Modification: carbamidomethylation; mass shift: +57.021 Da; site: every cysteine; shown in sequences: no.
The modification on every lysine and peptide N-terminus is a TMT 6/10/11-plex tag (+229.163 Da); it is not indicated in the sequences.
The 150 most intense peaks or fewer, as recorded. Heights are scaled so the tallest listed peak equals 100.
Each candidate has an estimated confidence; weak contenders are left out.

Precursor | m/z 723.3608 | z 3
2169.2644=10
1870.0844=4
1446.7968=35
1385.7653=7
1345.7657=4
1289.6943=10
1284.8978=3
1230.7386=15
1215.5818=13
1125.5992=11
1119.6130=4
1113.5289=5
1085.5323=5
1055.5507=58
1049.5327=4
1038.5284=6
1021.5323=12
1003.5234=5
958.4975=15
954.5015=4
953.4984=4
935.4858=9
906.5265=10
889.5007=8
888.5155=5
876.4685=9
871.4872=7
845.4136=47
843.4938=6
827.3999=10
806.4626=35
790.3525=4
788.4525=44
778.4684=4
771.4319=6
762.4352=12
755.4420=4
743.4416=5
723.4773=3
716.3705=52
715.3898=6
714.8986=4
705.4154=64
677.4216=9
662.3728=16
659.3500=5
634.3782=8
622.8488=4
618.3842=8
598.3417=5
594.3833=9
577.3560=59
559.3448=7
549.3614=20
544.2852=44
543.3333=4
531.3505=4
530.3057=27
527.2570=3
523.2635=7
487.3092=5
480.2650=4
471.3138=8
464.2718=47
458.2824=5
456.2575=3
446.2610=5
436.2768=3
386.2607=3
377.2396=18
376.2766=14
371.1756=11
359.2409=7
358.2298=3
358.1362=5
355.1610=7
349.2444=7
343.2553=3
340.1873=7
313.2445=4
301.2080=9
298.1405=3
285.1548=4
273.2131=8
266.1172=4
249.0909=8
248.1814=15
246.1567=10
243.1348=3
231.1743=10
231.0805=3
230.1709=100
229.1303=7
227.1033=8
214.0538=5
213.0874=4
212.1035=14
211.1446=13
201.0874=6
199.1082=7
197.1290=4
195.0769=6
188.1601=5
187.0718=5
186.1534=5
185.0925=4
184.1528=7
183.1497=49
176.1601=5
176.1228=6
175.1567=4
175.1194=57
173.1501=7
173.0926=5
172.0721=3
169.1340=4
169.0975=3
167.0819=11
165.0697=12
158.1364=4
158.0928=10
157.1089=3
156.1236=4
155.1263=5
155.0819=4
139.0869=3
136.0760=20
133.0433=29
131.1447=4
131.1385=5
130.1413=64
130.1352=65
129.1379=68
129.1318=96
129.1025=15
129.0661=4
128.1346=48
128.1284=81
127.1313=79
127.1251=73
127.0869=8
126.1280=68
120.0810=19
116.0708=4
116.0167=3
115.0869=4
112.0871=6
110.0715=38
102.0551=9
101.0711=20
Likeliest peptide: FSIQTM(ox)CPIEGEGNIAR (99%)
Mods: oxidation on M6; Calculated mass: 2167.0605 Da; Error: +0.0 ppm; Explained intensity: 72%; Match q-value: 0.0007; Source protein: Aminoacyl tRNA synthase complex-interacting multifunctional protein 2 (AIMP2, Q13155); Order not fixed by the main ion series: G13-N14
Interpreted peaks:
whole tag	230.1709
reporter ion	129.1318
reporter ion	128.1284
reporter ion	127.1313
reporter ion	127.1251
reporter ion	129.1379
reporter ion	126.1280
reporter ion	130.1352
reporter ion	130.1413
b4	705.4154
b3	577.3560
y10	1055.5507
y1	175.1194
y7	716.3705
PI-CO internal	183.1497
reporter ion	128.1346
b2	464.2718
y8	845.4136
b5-H2O	788.4525
b5	806.4626
imm(C(cam))	133.0433
y5	530.3057
imm(Q)	101.0711
a3	549.3614
imm(F)	120.0810
b1	377.2396
y9	958.4975
y11	1215.5818
PI internal	211.1446
CPI internal	371.1756
y8-H2O	827.3999
y1-NH3	158.0928
whole tag+i	231.1743
y2	246.1567
b6-H2O	935.4858
imm(E)	102.0551
a4	677.4216
b6-CH4SO	889.5007
TM(ox) internal	249.0909
PI-CO internal+i	184.1528
a1	349.2444
y3	359.2409
PIE internal	340.1873
b3-H2O	559.3448
y2-NH3	229.1303
imm(R-NH3)	112.0871
y10-NH3	1038.5284
y1+i	176.1228
b7	1113.5289
EG internal	187.0718
y6	659.3500
GEGN internal	358.1362
b2-H2O	446.2610
a7	1085.5323
reporter ion	131.1385
a5	778.4684
reporter ion	131.1447
b7-CH4SO	1049.5327
GNI internal	285.1548
b6	953.4984
a2	436.2768
GN internal	172.0721
y1-H2O	157.1089
TM(ox)-H2O internal	231.0805
y4-NH3	456.2575
IE internal	243.1348

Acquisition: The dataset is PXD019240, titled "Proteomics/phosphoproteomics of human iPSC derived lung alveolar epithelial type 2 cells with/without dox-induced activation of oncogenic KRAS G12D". Origin (species): Homo sapiens. Digest: trypsin. Acquisition instrument: Q Exactive HF-X. Where isotope peaks gave a fragment's charge, it was converted to its singly charged m/z.